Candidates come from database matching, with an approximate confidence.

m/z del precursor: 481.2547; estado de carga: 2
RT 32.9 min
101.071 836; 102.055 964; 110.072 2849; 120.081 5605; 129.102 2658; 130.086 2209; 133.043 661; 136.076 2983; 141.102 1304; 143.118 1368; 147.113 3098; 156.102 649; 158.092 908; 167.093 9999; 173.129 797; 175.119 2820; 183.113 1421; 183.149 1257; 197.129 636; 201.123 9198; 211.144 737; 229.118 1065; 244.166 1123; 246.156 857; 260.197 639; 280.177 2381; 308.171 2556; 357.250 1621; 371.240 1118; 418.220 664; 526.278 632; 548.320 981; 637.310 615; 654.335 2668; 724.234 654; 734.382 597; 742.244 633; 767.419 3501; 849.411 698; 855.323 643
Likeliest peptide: H[+57.0215]LQFFGR, 0.65 / [+57.0215]-HLQFFGR, 0.25
From protein: Integrin alpha-2 (Itga2, Q62469); Location: 611-617; Organism: Mus musculus
Identified fragments, taking the likeliest candidate:
y1	175.119
y4	526.278
y5	654.335
y6	767.419
b2	308.171
y1-NH3	158.092
y5-NH3	637.310
b3-H2O	418.220
a1	167.093
a2	280.177
imm Q	101.071
imm H	110.072
imm F	120.081

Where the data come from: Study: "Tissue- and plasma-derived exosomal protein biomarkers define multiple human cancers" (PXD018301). Species listed for the study: Homo sapiens and Mus musculus. Experimental condition: strain: 4T1 (breast cancer cell line); material: exosomes from cell culture supernatant; extract: sequential ultracentrifugation, tryptic digest. enzyme=trypsin. The method of fragmentation was HCD.